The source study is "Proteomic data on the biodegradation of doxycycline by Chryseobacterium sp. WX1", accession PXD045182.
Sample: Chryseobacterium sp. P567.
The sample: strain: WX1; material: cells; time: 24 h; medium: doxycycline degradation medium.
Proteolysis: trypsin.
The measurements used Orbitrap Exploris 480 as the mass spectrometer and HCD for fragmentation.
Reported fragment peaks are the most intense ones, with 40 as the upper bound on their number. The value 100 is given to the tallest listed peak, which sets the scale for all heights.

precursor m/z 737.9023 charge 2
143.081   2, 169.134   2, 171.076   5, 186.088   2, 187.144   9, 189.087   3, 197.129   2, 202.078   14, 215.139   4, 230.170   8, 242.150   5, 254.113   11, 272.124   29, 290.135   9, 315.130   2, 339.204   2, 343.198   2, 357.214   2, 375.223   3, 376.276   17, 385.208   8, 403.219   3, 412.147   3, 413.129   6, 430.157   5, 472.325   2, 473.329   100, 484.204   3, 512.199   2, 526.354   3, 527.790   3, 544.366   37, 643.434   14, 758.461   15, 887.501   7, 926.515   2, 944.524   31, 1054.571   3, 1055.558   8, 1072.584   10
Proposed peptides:
#1 TSTIQGEDVAPK[TMT6plex] (0.99)
Mods: a TMT 6/10/11-plex tag on K12 | Elemental formula: C60[13C]4H108N15[15N]O23 | Cleavages seen: 10 of 11 | Precursor neutral mass: 1473.790 Da
Fragment annotation: 376.276: y1, 473.329: y2, 544.366: y3, 643.434: y4, 758.461: y5, 887.501: y6, 944.524: y7, 1072.584: y8, 189.087: b2, 290.135: b3, 403.219: b4, 526.354: y3-H2O, 926.515: y7-H2O, 1054.571: y8-H2O, 1055.558: y8-NH3, 527.790: y8-H2O++, 171.076: b2-H2O, 272.124: b3-H2O, 385.208: b4-H2O, 375.223: a4, 186.088: QG internal, 187.144: TI-CO internal, 197.129: TI-H2O internal, 215.139: TI internal, 242.150: IQ internal, 315.130: QGE internal, 343.198: TIQ internal, 430.157: QGED internal, 230.170: intact tag